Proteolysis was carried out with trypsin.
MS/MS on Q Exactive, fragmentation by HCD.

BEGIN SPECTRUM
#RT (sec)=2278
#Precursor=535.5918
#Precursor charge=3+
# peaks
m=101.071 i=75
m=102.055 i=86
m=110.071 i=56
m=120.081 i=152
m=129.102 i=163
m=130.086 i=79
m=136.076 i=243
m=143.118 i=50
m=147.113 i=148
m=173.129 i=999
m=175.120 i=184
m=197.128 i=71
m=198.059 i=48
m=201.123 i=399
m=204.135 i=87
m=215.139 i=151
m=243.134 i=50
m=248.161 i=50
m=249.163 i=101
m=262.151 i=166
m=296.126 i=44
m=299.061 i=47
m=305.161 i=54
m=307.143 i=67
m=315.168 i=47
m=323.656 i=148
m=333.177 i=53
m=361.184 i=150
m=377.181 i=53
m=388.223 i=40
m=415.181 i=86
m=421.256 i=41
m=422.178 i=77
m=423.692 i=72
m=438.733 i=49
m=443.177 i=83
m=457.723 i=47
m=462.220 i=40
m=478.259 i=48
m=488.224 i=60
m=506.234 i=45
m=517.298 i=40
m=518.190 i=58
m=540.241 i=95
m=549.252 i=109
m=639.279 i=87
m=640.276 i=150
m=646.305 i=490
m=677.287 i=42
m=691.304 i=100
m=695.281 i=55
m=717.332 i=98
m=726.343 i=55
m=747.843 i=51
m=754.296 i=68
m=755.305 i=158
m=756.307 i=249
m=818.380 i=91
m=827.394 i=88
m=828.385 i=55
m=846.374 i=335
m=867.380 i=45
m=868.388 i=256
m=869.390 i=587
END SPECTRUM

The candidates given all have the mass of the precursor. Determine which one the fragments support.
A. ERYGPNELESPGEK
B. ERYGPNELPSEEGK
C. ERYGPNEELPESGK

ERYGPNELPSEEGK, labeled B. How many b and y ions does each candidate match? 8 for A, 11 for B and 6 for C.

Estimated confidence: 99%
Peak assignments: 147.113 y1 | 204.135 y2 | 333.177 y3 | 462.220 y4 | 549.252 y5 | 646.305 y6 | 323.656 y6 2+ | 506.234 b4 | 717.332 b6 | 846.374 b7 | 423.692 b7 2+ | 129.102 y1-H2O | 130.086 y1-NH3 | 315.168 y3-H2O | 488.224 b4-H2O | 415.181 b7-NH3 2+ | 102.055 a1 | 818.380 a7 | 443.177 PSEE internal | 136.076 immonium Y